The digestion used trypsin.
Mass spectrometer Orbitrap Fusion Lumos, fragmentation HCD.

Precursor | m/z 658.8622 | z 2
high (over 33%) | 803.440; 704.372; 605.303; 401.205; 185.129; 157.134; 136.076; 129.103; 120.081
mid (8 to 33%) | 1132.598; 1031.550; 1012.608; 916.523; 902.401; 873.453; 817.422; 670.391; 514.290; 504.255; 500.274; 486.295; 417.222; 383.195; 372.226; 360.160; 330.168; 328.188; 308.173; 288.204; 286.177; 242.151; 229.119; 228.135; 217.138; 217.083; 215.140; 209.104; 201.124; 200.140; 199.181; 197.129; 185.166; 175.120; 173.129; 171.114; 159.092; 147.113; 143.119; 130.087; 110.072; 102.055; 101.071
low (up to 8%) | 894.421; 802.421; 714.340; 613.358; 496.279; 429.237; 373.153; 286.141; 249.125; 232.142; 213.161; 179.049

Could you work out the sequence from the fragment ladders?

Precursor m/z 658.8622 at 2+ works out to 1315.710 Da neutral mass.

y-ion ladder, read starting at the C-terminus, from H2O plus a proton (19.018):
y1 175.120: +156.102 = R
y(n) 417.222: +242.102 = a gap that fits N + Q (order open)
y(n) 504.255: +87.033 = S
y(n) 605.303: +101.048 = T
y(n) 704.372: +99.069 = V
y(n) 803.440: +99.068 = V
y(n) 916.523: +113.083 = L/I
y(n) 1031.550: +115.027 = D
y(n) 1132.598: +101.048 = T
What remains between the final y ion and the whole peptide (MH+)? 184.12 = a gap that fits A + L/I (order open)

b fragments, read from the N-terminus, starting with one proton (1.007):
b2 185.129: +184.122 = a gap that fits A + L/I (order open)
b3 286.177: +101.048 = T
b4 401.205: +115.028 = D
b5 514.290: +113.085 = L/I
b6 613.358: +99.068 = V

What the steps support is [gap 184.122]TDLVVTS[gap 242.102]R; they leave the rest open. Leu and Ile weigh the same, so both are written L.

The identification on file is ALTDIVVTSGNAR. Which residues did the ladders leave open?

AL accounts for the 184.122 gap (calc. 184.121).
GNA accounts for the 242.102 gap (calc. 242.102).
Its calculated mass is 1315.710 Da, and the precursor gives 1315.710.

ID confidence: secure
Fragment assignments: 157.134 a2, 173.129 int. VT-CO, 175.120 y1, 185.129 b2, 185.166 int. IV-CO, 197.129 int. LT-H2O, 201.124 int. VT, 213.161 int. IV, 215.140 int. LT, 217.083 int. TD, 229.119 int. DI, 286.177 b3, 328.188 int. DIV, 330.168 int. LTD, 383.195 b4-H2O, 401.205 b4, 417.222 y4, 429.237 int. TDIV, 486.295 a5, 496.279 b5-H2O, 504.255 y5, 514.290 b5, 605.303 y6, 613.358 b6, 704.372 y7, 803.440 y8, 916.523 y9, 1031.550 y10, 1132.598 y11